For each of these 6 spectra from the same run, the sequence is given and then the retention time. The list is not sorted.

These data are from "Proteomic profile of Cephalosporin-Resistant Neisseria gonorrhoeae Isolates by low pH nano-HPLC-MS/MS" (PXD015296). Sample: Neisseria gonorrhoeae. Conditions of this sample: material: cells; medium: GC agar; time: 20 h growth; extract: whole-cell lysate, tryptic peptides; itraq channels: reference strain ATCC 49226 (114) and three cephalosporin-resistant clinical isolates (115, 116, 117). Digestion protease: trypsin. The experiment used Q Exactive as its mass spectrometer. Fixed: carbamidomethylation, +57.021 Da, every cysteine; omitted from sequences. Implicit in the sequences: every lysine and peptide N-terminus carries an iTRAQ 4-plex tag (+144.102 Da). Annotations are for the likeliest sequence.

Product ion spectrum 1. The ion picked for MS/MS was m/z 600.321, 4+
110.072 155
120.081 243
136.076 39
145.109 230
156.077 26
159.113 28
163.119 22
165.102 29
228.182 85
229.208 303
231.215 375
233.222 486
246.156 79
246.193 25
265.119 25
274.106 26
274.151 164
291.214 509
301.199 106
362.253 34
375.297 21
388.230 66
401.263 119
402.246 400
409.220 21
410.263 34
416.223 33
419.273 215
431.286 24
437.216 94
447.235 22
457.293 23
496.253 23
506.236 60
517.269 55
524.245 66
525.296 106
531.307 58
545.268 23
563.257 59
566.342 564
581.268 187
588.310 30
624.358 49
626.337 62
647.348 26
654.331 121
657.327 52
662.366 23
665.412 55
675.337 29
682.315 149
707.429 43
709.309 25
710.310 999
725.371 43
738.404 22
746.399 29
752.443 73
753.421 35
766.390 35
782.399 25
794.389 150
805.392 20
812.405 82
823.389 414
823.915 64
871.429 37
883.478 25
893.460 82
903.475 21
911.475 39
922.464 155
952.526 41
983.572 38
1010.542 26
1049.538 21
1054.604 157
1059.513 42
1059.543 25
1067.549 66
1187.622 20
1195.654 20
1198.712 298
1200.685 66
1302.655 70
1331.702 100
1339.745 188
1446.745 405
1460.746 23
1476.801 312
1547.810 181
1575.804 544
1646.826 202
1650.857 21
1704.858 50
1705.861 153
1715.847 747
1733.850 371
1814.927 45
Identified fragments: y1 (291.214), y2 (419.273), y3 (566.342), y4 (665.412), y5 (752.443), y7 (952.526), y8 (1067.549), y9 (1339.745), y10 (1476.801), b1 (274.151), b2 (437.216), b3 (524.245), b4 (581.268), b5 (710.310), b6 (823.389), b7 (922.464), b8 (1059.513), b10 (1446.745), b12 (1646.826), b12^2 (823.915), b13 (1733.850), y2-H2O (401.263), y2-NH3 (402.246), y8-H2O (1049.538), b3-H2O (506.236), b4-H2O (563.257), b6-H2O (805.392), b13-H2O (1715.847), b14-H2O (1814.927), a1 (246.156), a2 (409.220), a3 (496.253), a5 (682.315), a13 (1705.861), internal-KD (388.230), internal-HK (410.263), internal-KDE (517.269), internal-KDEA (588.310), internal-VHKD (624.358), internal-HKDE (654.331), imm H (110.072), imm F (120.081), imm Y (136.076), intact tag (145.109)
Best candidate: EYSGEIVHKDEASVFQK
Estimated confidence: almost certain, 99%
Lower-ranked matches: none in contention
Elution time: 53.0 minutes

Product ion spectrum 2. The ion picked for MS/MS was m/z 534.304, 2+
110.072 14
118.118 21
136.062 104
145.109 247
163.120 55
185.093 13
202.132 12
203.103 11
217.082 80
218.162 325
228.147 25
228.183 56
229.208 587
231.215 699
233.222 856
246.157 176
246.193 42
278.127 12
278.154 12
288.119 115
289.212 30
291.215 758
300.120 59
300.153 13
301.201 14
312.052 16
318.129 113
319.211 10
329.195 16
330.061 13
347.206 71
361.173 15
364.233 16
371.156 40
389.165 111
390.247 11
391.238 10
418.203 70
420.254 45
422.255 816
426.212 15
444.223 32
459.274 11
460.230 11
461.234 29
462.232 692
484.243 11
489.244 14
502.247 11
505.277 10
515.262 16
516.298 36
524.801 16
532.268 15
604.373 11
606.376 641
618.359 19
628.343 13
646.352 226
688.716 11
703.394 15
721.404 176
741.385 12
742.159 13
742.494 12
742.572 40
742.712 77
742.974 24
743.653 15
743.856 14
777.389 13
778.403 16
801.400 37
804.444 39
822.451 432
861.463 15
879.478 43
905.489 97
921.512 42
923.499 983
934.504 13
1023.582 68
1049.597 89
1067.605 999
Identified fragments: y1 (291.215), y2 (422.255), y4 (606.376), y5 (721.404), y6 (822.451), b1 (246.157), b2 (347.206), b3 (462.232), b5 (646.352), b6 (777.389), y5-H2O (703.394), y6-H2O (804.444), b2-H2O (329.195), b3-H2O (444.223), b4-H2O (515.262), b5-H2O (628.343), a1 (218.162), a2 (319.211), a5 (618.359), p (1067.605), internal-TD (217.082), internal-TDA (288.119), internal-DAL (300.153), intact tag (145.109)
Best candidate: TTDALMK
Estimated confidence: almost certain, 98%
Lower-ranked matches: none in contention
Elution time: 31.6 minutes

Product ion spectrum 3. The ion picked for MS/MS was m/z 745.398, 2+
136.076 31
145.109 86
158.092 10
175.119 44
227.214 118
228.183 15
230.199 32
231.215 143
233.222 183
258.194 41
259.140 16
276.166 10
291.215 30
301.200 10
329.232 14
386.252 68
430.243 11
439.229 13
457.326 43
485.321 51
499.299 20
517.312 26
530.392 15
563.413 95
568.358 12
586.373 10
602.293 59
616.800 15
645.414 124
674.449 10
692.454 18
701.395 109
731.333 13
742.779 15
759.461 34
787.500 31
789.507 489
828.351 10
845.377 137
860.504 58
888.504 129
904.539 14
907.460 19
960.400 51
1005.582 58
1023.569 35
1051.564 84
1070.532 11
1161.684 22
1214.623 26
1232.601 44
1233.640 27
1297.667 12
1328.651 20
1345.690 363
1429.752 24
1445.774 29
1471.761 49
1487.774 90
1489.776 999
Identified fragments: y1 (175.119), y2 (276.166), y3 (439.229), y4 (602.293), y5 (731.333), y6 (845.377), y7 (960.400), y8 (1232.601), y8^2 (616.800), b1 (258.194), b2 (530.392), b3 (645.414), b4 (759.461), b5 (888.504), b6 (1051.564), b7 (1214.623), y1-NH3 (158.092), y2-NH3 (259.140), y6-NH3 (828.351), b8-H2O (1297.667), a1 (230.199), a5 (860.504), a6 (1023.569), imm Y (136.076), intact tag (145.109)
Best candidate: LKDNEYYTR
Estimated confidence: almost certain, 99%
Lower-ranked matches: none in contention
Likely co-fragmented peptide: LAGVTDPEKK [z=2] - y1 (291.215), b2 (329.232), b3 (386.252), b4 (485.321), y2 (563.413), y3 (692.454), b6 (701.395), y4 (789.507), y5 (904.539), y6 (1005.582)
Elution time: 31.5 minutes

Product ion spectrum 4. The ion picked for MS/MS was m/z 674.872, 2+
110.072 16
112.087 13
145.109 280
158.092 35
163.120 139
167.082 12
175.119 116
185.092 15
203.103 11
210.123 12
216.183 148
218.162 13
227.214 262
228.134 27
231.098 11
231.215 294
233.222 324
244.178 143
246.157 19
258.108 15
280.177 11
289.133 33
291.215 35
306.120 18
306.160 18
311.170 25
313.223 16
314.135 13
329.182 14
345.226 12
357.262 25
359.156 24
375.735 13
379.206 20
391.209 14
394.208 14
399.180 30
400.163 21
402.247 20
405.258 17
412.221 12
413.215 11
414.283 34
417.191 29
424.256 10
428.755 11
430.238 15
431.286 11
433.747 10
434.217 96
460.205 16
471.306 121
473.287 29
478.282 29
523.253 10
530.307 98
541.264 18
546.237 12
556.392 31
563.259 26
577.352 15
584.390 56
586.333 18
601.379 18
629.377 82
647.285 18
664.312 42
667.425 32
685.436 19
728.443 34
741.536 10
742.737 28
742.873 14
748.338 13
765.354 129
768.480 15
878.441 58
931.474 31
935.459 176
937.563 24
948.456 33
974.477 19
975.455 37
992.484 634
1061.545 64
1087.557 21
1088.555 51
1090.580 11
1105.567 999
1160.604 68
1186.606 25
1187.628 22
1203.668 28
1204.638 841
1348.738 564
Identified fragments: y1 (175.119), y2 (306.160), y3 (434.217), y4 (563.259), y5 (664.312), y6 (765.354), y7 (878.441), y8 (935.459), y9 (992.484), y10 (1105.567), b1 (244.178), b2 (357.262), b3 (414.283), b4 (471.306), b5 (584.390), b6 (685.436), y1-NH3 (158.092), y2-NH3 (289.133), y3-NH3 (417.191), y4-NH3 (546.237), y5-NH3 (647.285), y9-H2O (974.477), y9-NH3 (975.455), y10-H2O (1087.557), b6-H2O (667.425), b7-H2O (768.480), a1 (216.183), a5 (556.392), p (1348.738), internal-TT-H2O (185.092), internal-TT (203.103), internal-LGG (228.134), internal-TE (231.098), internal-EQ (258.108), internal-GGLT (329.182), internal-TEQ (359.156), internal-TTEQ (460.205), imm R-NH3 (112.087), intact tag (145.109)
Best candidate: VLGGLTTEQMR
Estimated confidence: almost certain, 99%
Lower-ranked matches: none in contention
Elution time: 54.8 minutes

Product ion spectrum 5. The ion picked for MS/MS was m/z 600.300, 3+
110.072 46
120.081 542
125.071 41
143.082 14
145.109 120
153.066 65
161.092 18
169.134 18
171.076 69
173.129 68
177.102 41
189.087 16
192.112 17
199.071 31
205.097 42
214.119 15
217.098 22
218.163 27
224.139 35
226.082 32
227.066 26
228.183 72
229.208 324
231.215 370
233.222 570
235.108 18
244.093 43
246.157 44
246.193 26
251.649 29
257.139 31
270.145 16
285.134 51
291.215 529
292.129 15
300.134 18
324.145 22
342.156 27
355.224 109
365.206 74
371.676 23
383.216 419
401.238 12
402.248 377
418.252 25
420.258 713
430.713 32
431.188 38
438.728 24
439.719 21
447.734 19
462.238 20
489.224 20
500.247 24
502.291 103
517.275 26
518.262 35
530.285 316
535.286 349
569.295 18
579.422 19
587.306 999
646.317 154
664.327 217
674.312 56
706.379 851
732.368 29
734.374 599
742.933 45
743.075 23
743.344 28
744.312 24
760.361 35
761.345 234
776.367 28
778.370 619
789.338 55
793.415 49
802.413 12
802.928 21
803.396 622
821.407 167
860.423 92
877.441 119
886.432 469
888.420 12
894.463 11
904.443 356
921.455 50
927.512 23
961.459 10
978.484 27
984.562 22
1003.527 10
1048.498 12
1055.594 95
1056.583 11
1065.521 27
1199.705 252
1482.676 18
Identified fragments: y1 (291.215), y2 (420.258), y3 (535.286), y4 (664.327), y5 (778.370), y6 (877.441), y7 (978.484), y8 (1065.521), b1 (246.157), b2 (383.216), b2^2 (192.112), b3 (530.285), b4 (587.306), b5 (734.374), b6 (821.407), y2-H2O (402.248), y3-H2O (517.275), y3-NH3 (518.262), y4-H2O (646.317), y5-H2O (760.361), y5-NH3 (761.345), y6-NH3^2 (430.713), y7-NH3 (961.459), y8-NH3 (1048.498), b2-H2O (365.206), b4-H2O (569.295), b6-H2O (803.396), b7-H2O (904.443), a1 (218.163), a2 (355.224), a3 (502.291), a5 (706.379), a6 (793.415), internal-ST-CO (161.092), internal-ST-H2O (171.076), internal-FG-CO (177.102), internal-ST (189.087), internal-FG (205.097), internal-VN (214.119), internal-FS-H2O (217.098), internal-NE-H2O (226.082), internal-FS (235.108), internal-NE (244.093), internal-HF-CO (257.139), internal-HF (285.134), internal-GFS (292.129), internal-HFG (342.156), internal-HFGF (489.224), imm H (110.072), imm F (120.081), intact tag (145.109)
Best candidate: THFGFSTVNEDEK
Estimated confidence: almost certain, 99%
Lower-ranked matches: none in contention
Elution time: 45.1 minutes

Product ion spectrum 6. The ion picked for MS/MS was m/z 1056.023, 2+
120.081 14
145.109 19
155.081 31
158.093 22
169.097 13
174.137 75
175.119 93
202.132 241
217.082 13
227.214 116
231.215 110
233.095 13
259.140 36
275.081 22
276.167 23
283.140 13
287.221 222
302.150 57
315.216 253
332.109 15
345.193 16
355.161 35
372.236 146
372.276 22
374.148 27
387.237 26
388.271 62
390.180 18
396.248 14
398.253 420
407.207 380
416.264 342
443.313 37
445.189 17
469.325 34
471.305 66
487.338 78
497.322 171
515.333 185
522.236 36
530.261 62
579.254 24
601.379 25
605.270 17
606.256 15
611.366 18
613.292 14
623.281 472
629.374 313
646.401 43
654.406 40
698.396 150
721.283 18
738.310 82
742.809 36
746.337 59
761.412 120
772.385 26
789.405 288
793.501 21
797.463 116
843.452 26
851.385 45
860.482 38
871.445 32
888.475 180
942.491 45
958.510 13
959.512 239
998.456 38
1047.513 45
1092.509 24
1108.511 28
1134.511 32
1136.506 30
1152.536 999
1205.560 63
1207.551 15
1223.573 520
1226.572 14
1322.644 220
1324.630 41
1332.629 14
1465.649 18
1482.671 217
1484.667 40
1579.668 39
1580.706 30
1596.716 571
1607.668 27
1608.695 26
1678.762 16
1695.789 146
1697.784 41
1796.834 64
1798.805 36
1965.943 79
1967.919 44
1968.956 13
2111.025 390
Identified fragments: y1 (175.119), y2 (276.167), y3 (407.207), y4 (522.236), y5 (623.281), y6 (738.310), y8 (998.456), y10 (1152.536), y11 (1223.573), y12 (1322.644), y13 (1482.671), y14 (1596.716), y15 (1695.789), y16 (1796.834), b1 (202.132), b2 (315.216), b3 (416.264), b4 (515.333), b5 (629.374), b6 (789.405), b7 (888.475), b8 (959.512), y1-NH3 (158.093), y2-NH3 (259.140), y3-NH3 (390.180), y5-H2O (605.270), y5-NH3 (606.256), y6-NH3 (721.283), y11-H2O (1205.560), y13-NH3 (1465.649), y15-NH3 (1678.762), b3-H2O (398.253), b4-H2O (497.322), b5-H2O (611.366), b6-NH3 (772.385), b7-NH3 (871.445), b8-NH3 (942.491), a1 (174.137), a2 (287.221), a3 (388.271), a4 (487.338), a5 (601.379), a6 (761.412), a7 (860.482), p-NH3^2 (1047.513), internal-PG (155.081), internal-AP (169.097), internal-DT (217.082), internal-MT (233.095), internal-NC (275.081), internal-PGF (302.150), internal-DTD (332.109), internal-VNC (374.148), internal-NCVA (445.189), internal-PGFID (530.261), imm F (120.081), intact tag (145.109)
Best candidate: GITVNCVAPGFIDTDMTR
Estimated confidence: almost certain, 99%
Lower-ranked matches: none in contention
Elution time: 77.5 minutes